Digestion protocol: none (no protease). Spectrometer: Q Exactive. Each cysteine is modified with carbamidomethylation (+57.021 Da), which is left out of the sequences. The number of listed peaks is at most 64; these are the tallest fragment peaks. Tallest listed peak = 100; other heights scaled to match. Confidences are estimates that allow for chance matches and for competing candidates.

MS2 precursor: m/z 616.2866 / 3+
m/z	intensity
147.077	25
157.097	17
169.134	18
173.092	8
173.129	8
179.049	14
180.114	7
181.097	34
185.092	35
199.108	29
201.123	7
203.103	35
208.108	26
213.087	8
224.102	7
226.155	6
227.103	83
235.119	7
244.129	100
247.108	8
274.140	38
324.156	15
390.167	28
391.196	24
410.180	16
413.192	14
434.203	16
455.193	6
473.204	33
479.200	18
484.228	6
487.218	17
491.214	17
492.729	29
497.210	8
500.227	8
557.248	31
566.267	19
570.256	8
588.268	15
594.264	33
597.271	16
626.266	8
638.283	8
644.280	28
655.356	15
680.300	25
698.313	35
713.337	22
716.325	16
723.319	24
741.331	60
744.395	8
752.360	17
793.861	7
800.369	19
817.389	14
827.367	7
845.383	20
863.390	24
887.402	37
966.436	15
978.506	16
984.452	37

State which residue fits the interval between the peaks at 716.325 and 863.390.
Between the peaks lies a gap of 147.065, matching phenylalanine (F), for which the residue mass is 147.068.

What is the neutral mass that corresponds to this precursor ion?
Applying (m/z − 1.00728) × 3 yields 1845.838 Da.

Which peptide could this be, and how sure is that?
QPPEYTFPSGSGAHFPQ (0.98)

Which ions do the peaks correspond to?
  147.08 y1
  244.13 y2
  391.20 y3
  800.37 y8
  887.40 y9
  984.45 y10
  492.73 y10^2
  566.27 y11^2
  698.31 y13^2
  716.33 b6
  863.39 b7
  227.10 y2-NH3
  966.44 y10-H2O
  208.11 b2-H2O
  434.20 b4-H2O
  597.27 b5-H2O
  845.38 b7-H2O
  157.10 internal PS-CO
  185.09 internal PS
  324.16 internal PPE
  390.17 internal PEY
  413.19 internal GAHF
  487.22 internal PPEY
  491.21 internal PEYT
  588.27 internal PPEYT
  638.28 internal PEYTF